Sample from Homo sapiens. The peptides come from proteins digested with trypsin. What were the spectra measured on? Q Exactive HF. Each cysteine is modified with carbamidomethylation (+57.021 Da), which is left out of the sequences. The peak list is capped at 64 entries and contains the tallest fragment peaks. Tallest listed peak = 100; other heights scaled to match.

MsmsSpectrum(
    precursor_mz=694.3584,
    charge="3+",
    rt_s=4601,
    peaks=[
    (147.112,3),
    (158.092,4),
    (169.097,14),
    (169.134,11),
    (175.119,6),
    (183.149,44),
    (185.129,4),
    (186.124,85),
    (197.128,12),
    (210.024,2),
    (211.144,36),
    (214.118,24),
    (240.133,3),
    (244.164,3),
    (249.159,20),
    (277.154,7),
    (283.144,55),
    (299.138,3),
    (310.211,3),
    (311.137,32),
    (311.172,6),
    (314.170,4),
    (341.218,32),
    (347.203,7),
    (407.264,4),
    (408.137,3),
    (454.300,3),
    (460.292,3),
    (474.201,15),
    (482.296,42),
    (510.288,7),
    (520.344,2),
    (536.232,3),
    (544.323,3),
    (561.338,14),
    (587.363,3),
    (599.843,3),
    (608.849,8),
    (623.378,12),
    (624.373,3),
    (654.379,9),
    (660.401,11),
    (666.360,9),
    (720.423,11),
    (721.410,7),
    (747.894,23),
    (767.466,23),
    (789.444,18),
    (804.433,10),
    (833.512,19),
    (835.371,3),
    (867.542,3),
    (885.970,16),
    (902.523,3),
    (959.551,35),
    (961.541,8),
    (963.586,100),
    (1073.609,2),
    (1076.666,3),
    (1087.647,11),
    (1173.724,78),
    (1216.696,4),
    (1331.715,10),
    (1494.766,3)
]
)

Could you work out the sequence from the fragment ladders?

The precursor ion (m/z 694.3584, charge 3+) has a neutral mass of 2080.053 Da.

y series, C-terminal end first, starting from the mass of water plus a proton (19.018):
y1 175.119: +156.101 = R
y3 347.203: +172.084 = tentatively A + T, order unknown
y4 460.292: +113.089 = L/I
y5 561.338: +101.046 = T
y6 660.401: +99.063 = V
y7 789.444: +129.043 = E
y8 902.523: +113.079 = L/I
y9 959.551: +57.028 = G
y10 1087.647: +128.096 = K
y11 1216.696: +129.049 = E
y12 1331.715: +115.019 = perhaps D
y13 1494.766: +163.051 = Y
Between the last y ion and the whole peptide (MH+): 586.29 = a stretch that the mass alone does not identify

In the b series, reading runs from the N-terminus and begins at a proton (1.007):
b2 311.137: +310.130 = tentatively F + Y, order unknown
b3 474.201: +163.064 = Y

Given the precursor mass, the b ion at 474.201 and the y ion at 1494.766 break bonds that are 113.10 apart: L/I

These singly charged ions give only part of the sequence: <310.130>YLY<115.019>EKGLEVTL<172.084>R. L stands for leucine or isoleucine, which have the same mass.

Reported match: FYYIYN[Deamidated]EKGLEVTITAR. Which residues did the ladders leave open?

310.130: FY, 310.132 by calculation
115.019: N[Deamidated], 115.027 by calculation
172.084: TA, 172.085 by calculation
The whole peptide comes to 2080.052 Da, against 2080.053 measured.

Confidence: 0.99
Assignments: y1-NH3+ (158.092); y1+ (175.119); a2+ (283.144); b2+ (311.137); y3+ (347.203); YN[Deamidated]E internal (408.137); y4+ (460.292); b3+ (474.201); YN[Deamidated]EK internal (536.232); y10++ (544.323); y5+ (561.338); y11-H2O++ (599.843); y11++ (608.849); y6+ (660.401); y12++ (666.360); y13++ (747.894); y7+ (789.444); y14++ (804.433); y15++ (885.970); y8+ (902.523); y9+ (959.551); y10+ (1087.647); y11+ (1216.696); y12+ (1331.715); y13+ (1494.766)